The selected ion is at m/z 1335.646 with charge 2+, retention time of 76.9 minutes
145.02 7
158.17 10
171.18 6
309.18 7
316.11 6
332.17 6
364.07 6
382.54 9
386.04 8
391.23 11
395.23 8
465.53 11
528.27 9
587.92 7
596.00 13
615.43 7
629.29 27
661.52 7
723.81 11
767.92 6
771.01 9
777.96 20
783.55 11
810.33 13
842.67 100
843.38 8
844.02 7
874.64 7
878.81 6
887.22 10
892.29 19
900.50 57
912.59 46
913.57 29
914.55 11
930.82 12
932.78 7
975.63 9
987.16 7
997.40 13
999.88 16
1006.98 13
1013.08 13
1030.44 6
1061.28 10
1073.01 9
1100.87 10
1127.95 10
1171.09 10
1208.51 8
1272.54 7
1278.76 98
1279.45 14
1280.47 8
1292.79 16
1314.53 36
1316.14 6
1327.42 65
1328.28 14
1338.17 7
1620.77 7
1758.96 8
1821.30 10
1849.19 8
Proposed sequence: DGQLIMVDDERFPLEPGETPQQR (90%)
Modified residues: none; Chemical formula: C114H180N32O40S; Source protein: Sulfate adenylyltransferase subunit 2 (cysD, A9W4X2); Protein's organism: Methylorubrum extorquens; Order taken from the database: D1-M6, V7-D9, F12-E15, P16-E18, P20-R23
Ion assignments: y4 528.27, y5 629.29, y8 912.59, y13++ 777.96, y14++ 842.67, y17++ 1006.98, b11 1272.54, b15 1758.96, y1-NH3 158.17, a2 145.02, a4 386.04, y8 iso1 913.57

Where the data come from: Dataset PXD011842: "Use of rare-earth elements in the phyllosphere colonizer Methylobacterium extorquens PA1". organism=Methylorubrum extorquens PA1. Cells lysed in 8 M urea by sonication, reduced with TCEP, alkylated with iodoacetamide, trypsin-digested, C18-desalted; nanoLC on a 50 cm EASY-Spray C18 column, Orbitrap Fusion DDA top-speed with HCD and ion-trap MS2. Sample details: strain: PA1; material: bacterial cells. Protease: trypsin. Which instrument and fragmentation? Orbitrap Fusion and HCD. Fragments were measured at unit resolution, so match them within 0.5 m/z.